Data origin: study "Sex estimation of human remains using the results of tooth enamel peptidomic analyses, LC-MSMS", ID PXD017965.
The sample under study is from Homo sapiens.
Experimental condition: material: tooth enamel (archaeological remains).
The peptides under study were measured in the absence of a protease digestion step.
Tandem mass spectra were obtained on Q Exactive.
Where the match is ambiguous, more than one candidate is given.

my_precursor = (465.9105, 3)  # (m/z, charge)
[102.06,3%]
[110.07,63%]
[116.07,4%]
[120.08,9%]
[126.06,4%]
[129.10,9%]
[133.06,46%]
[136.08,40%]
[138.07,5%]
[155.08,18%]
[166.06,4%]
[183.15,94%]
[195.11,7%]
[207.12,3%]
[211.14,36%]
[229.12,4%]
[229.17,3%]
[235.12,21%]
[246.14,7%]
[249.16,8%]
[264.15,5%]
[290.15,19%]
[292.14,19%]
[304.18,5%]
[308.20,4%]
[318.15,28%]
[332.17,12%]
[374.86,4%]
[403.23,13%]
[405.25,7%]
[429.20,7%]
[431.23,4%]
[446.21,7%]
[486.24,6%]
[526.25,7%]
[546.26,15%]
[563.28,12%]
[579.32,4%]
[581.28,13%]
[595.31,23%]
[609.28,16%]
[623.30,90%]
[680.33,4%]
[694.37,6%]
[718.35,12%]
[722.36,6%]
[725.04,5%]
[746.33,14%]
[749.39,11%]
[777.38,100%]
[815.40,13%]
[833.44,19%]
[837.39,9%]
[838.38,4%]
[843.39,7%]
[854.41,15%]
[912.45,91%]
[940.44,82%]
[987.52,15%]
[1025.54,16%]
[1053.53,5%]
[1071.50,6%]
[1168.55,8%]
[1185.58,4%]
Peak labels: 133.06 y1 +N, 246.14 y2 +I, 563.28 y5 +PGY, 854.41 y8 +PGH, 1185.58 y11 +PPH, 211.14 b2 +PL, 308.20 b3 +P, 405.25 b4 +P, 833.44 b8, 987.52 b10 +PG, 229.12 y2-NH3, 546.26 y5-NH3, 837.39 y8-NH3, 1071.50 y10-NH3, 1168.55 y11-NH3, 183.15 a2, 292.14 HPG internal, 318.15 PGY internal, 332.17 PPH internal, 429.20 HPGH internal, 431.23 PGYI internal, 446.21 PGHPG internal, 486.24 PPHPG internal, 526.25 PHPGH internal, 609.28 PGHPGY internal, 623.30 PPHPGH internal, 110.07 imm H, 136.08 imm Y
ID: PLPPHPGHPGYIN (0.99)
Modifications: none; Chemical formula: C66H94N18O16; Calculated mass: 1394.7095 Da; Error: +0.1 ppm; Explained intensity: 52%; Backbone bonds with an ion: 8 of 12; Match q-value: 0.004; Observed mass: 1394.710 Da; Stretches of unproven order: P1-L2, P6-H8, P9-G10